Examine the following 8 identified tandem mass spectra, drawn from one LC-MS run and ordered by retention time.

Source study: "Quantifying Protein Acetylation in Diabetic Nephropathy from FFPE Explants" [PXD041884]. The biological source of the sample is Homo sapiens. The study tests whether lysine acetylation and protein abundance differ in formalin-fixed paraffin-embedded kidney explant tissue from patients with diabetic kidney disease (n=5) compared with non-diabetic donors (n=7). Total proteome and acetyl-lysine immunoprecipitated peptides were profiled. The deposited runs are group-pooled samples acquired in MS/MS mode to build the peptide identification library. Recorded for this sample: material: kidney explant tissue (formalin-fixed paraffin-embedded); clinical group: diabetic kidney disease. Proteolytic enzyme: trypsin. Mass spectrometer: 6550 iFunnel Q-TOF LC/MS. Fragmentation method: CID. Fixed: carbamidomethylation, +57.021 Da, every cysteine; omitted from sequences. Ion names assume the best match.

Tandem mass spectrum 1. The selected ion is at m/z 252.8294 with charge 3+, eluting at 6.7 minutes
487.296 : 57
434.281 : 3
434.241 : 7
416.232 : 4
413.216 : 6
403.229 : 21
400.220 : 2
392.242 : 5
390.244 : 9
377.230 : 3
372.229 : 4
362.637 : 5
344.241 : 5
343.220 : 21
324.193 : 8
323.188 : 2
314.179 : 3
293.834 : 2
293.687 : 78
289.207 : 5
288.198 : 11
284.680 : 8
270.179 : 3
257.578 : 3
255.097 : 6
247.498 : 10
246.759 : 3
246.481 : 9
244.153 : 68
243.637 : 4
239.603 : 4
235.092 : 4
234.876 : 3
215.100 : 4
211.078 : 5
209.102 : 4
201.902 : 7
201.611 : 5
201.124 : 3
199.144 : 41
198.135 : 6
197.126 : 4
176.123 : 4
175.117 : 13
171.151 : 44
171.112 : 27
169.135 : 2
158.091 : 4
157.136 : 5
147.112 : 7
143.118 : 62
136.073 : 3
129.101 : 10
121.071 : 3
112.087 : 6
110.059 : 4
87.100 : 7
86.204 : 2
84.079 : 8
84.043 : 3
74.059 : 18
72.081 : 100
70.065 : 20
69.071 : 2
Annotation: y1+ (175.12) | y3+ (390.24) | y4+ (487.30) | y4++ (244.15) | y5++ (293.69) | y6++ (343.22) | b2+ (171.11) | b3+ (270.18) | y1-NH3+ (158.09) | y3-H2O+ (372.23) | y5-H2O++ (284.68) | a2+ (143.12) | internal VV-CO (171.15) | internal VP (197.13) | internal VV (199.14) | Imm-P (70.07) | Imm-V (72.08) | Imm-R-NH3 (112.09) | y1+ isotope (176.12)
Peptide call: AVVPSKR (prob. 98%)
Monoisotopic mass: 755.4654 Da | Mass error: +1.3 ppm

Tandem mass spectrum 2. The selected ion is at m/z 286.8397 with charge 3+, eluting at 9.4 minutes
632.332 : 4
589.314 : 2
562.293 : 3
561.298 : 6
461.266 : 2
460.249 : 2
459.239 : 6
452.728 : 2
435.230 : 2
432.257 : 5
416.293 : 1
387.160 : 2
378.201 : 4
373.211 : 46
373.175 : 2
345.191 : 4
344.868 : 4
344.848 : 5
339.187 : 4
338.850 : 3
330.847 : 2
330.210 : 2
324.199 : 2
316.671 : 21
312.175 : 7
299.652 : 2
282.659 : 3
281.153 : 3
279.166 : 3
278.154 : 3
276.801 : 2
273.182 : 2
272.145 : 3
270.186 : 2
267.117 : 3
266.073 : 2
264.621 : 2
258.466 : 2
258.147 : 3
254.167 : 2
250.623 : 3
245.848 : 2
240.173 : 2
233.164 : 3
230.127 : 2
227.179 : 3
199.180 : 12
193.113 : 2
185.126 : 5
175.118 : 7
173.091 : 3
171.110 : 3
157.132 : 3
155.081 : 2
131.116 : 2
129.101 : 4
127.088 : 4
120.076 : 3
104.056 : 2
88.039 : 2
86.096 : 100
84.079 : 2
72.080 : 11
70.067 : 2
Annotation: y1+ (175.12) | y3+ (432.26) | y4+ (561.30) | y4++ (281.15) | y5+ (632.33) | y5++ (316.67) | y6++ (373.21) | b2+ (227.18) | y4-H2O++ (272.15) | a2+ (199.18) | Imm-L/I (86.10)
Peptide call: LLAEKER (prob. 95%)
Monoisotopic mass: 857.4971 Da | Mass error: +0.2 ppm | Protein: Prelamin-A/C (LMNA, P02545) | Species: Homo sapiens

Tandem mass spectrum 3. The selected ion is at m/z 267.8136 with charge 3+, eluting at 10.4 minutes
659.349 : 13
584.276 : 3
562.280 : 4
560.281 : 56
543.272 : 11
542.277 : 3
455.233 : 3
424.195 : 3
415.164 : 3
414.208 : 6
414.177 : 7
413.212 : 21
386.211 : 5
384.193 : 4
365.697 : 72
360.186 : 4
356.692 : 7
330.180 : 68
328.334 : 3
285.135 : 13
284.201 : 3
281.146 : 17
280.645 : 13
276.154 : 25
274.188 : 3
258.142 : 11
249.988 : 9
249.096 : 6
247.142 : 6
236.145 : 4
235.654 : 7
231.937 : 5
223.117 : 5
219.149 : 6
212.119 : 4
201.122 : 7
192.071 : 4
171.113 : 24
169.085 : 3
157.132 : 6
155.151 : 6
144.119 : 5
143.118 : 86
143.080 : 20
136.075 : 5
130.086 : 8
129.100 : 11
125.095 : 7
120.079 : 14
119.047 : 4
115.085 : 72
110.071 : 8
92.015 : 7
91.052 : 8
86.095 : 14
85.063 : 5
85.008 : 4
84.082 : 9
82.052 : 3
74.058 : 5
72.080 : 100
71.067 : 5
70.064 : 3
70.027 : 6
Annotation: y2+ (276.15) | y3+ (413.21) | y4+ (560.28) | y4++ (280.65) | y5+ (659.35) | y5++ (330.18) | y6++ (365.70) | b2+ (143.08) | y1-NH3+ (130.09) | y2-H2O+ (258.14) | y4-H2O+ (542.28) | y6-H2O++ (356.69) | a2+ (115.09) | internal AV-CO (143.12) | internal AV (171.11) | internal VF-CO (219.15) | internal VF (247.14) | internal FH (285.14) | internal FHE (414.18) | Imm-V (72.08) | Imm-K-NH3 (84.08) | Imm-H (110.07) | Imm-F (120.08) | internal AV-CO isotope (144.12)
Peptide call: AAVFHEK (prob. 99%)
Monoisotopic mass: 800.4181 Da | Mass error: +1.1 ppm | Protein: Collagen alpha-2(VI) chain (COL6A2, P12110) | Species: Homo sapiens

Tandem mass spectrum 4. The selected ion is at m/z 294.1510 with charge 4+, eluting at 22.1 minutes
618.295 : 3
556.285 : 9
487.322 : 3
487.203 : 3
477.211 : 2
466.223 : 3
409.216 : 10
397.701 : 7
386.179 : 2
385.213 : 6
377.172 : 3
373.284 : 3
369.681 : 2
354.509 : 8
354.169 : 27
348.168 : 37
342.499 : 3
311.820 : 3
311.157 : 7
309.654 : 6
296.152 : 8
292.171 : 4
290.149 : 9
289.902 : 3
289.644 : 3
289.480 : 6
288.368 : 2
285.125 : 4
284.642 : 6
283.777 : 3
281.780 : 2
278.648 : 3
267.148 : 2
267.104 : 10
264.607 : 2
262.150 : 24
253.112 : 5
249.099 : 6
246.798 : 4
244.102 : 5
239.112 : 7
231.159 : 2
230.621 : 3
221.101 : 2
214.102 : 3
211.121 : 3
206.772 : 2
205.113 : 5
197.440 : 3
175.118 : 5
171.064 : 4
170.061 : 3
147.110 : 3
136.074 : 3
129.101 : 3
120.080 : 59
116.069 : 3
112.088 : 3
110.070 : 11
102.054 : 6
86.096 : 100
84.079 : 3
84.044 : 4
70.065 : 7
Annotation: y1+ (175.12) | y2+ (262.15) | y3+ (409.22) | y3++ (205.11) | y4+ (556.29) | y4++ (278.65) | y6++ (397.70) | y7++ (466.22) | y7+++ (311.16) | y8+++ (354.17) | b5+ (618.30) | b5++ (309.65) | b5+++ (206.77) | precursor-H2O++++ (289.64) | internal HT-H2O (221.10) | internal HT (239.11) | internal THF (386.18) | Imm-E-H2O (84.04) | Imm-L/I (86.10) | Imm-E (102.05) | Imm-H (110.07) | Imm-R-NH3 (112.09) | Imm-F (120.08)
Peptide call: LEHTHFFSR (prob. 99%)
Monoisotopic mass: 1172.5727 Da | Mass error: +1.9 ppm | Protein: Ester hydrolase C11orf54 (C11orf54, Q9H0W9) | Species: Homo sapiens

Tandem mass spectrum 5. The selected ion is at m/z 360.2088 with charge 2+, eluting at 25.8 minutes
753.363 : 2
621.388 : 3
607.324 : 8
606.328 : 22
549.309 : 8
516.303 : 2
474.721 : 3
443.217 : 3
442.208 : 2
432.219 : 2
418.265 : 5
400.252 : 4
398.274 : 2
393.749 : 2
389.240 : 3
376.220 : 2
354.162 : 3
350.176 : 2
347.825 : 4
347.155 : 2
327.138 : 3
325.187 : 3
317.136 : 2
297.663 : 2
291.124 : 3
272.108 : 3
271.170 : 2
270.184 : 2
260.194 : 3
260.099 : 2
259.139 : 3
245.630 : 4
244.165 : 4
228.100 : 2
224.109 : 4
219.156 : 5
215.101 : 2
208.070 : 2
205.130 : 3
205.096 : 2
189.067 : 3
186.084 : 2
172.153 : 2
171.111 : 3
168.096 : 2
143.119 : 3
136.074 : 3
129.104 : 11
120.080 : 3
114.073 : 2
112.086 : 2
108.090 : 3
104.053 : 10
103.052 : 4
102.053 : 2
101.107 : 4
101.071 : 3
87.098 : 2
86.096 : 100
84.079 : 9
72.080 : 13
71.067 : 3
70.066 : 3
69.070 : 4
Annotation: y2+ (260.19) | y4+ (418.27) | y5+ (549.31) | y6+ (606.33) | b2+ (171.11) | y1-H2O+ (129.10) | y4-H2O+ (400.25) | b5-H2O+ (442.21) | a2+ (143.12) | internal GM (189.07) | Imm-L/I (86.10) | Imm-K (101.11) | Imm-M (104.05) | Imm-L/I isotope (87.10)
Peptide call: IGMASIK (prob. 90%)
Monoisotopic mass: 718.4047 Da | Mass error: -2.4 ppm | Protein: Long-chain fatty acid transport protein 2 (SLC27A2, O14975) | Species: Homo sapiens

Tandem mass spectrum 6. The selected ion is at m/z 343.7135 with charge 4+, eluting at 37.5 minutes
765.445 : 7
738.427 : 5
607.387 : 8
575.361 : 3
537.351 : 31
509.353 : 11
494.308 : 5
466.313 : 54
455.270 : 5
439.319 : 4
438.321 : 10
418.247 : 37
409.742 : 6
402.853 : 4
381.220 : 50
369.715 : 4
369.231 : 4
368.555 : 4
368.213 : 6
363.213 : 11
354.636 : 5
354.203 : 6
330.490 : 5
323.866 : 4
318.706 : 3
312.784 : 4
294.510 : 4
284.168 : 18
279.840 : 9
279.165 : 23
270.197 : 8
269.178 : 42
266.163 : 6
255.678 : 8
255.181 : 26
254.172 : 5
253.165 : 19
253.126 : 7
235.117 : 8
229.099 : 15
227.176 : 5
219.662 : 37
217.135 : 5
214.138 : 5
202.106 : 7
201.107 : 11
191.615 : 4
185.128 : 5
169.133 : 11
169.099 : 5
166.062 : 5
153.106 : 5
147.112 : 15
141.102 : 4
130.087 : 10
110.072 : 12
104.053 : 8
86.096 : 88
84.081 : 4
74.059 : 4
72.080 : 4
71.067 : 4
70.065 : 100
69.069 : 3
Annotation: y1+ (147.11) | y1++ (74.06) | y2+ (284.17) | y3+ (381.22) | y4+ (494.31) | y5+ (607.39) | y6+ (738.43) | y6++ (369.72) | y7++ (418.25) | y7+++ (279.17) | y10+++ (368.21) | b2+ (270.20) | b4+ (466.31) | b5+ (537.35) | b5++ (269.18) | b7+ (765.45) | y1-NH3+ (130.09) | y3-H2O+ (363.21) | b2-NH3+ (253.17) | a5+ (509.35) | internal LI (227.18) | internal PM (229.10) | internal PH (235.12) | Imm-P (70.07) | Imm-V (72.08) | Imm-K-NH3 (84.08) | Imm-L/I (86.10) | Imm-M (104.05) | Imm-H (110.07) | Imm-P isotope (71.07)
Peptide call: LRPVAPMLIPHK (prob. 99%)
Monoisotopic mass: 1370.8220 Da | Mass error: +2.1 ppm | Protein: Steroid 17-alpha-hydroxylase/17,20 lyase (CYP17A1, P05093) | Species: Homo sapiens

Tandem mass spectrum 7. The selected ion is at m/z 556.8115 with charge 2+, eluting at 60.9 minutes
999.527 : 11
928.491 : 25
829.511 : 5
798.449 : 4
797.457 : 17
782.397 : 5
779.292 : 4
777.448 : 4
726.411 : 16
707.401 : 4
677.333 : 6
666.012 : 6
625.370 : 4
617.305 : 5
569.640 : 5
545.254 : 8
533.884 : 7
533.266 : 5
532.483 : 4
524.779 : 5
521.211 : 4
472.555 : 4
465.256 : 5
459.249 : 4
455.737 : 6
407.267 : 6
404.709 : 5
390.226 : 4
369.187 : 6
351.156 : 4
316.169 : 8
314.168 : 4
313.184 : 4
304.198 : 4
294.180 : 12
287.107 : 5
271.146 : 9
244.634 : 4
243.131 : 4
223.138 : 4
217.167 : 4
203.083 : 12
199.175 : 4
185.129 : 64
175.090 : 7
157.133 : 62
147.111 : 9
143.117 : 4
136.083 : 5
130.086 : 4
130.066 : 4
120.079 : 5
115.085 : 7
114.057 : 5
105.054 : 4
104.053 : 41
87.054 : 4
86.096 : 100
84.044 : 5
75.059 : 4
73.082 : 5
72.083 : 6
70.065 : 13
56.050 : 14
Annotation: y1+ (147.11) | y2+ (294.18) | y3+ (407.27) | y5+ (625.37) | y5++ (313.18) | y6+ (726.41) | y7+ (797.46) | y8+ (928.49) | y9+ (999.53) | b2+ (185.13) | b3+ (316.17) | y1-NH3+ (130.09) | y7-H2O++ (390.23) | b6-H2O+ (617.31) | a2+ (157.13) | internal AM-CO (175.09) | internal AM (203.08) | Imm-L/I (86.10) | Imm-M (104.05) | Imm-F (120.08) | Imm-M isotope (105.05)
Peptide call: LAMATFALFK (prob. 99%)
Monoisotopic mass: 1111.6100 Da | Mass error: -1.4 ppm | Protein: Steroid 17-alpha-hydroxylase/17,20 lyase (CYP17A1, P05093) | Species: Homo sapiens

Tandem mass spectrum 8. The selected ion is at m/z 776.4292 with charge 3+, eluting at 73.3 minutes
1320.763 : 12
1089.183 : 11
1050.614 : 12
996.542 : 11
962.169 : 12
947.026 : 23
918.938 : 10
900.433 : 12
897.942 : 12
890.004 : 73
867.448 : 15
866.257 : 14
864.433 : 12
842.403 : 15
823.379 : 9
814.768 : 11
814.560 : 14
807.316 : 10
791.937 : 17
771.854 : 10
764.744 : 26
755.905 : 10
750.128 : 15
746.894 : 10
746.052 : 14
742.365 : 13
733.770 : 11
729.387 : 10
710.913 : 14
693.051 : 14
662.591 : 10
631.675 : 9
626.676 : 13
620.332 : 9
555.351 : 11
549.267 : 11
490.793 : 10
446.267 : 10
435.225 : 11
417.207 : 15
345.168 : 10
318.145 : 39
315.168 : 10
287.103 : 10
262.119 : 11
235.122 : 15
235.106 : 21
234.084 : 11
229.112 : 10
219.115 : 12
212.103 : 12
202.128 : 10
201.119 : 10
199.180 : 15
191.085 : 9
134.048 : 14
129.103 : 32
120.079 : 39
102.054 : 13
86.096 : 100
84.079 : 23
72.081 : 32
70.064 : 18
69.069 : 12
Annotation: y9+ (1050.61) | y12+ (1320.76) | y14++ (791.94) | y16++ (890.00) | y17++ (947.03) | b2+ (235.11) | b4+ (435.23) | b5+ (549.27) | b3-H2O+ (318.15) | b4-H2O+ (417.21) | internal NP (212.10) | internal TVN (315.17) | Imm-P (70.06) | Imm-V (72.08) | Imm-L/I (86.10) | Imm-F (120.08)
Peptide call: FSTVNPVYVGNVAWAHILALR (prob. 90%)
Monoisotopic mass: 2326.2586 Da | Mass error: +3.1 ppm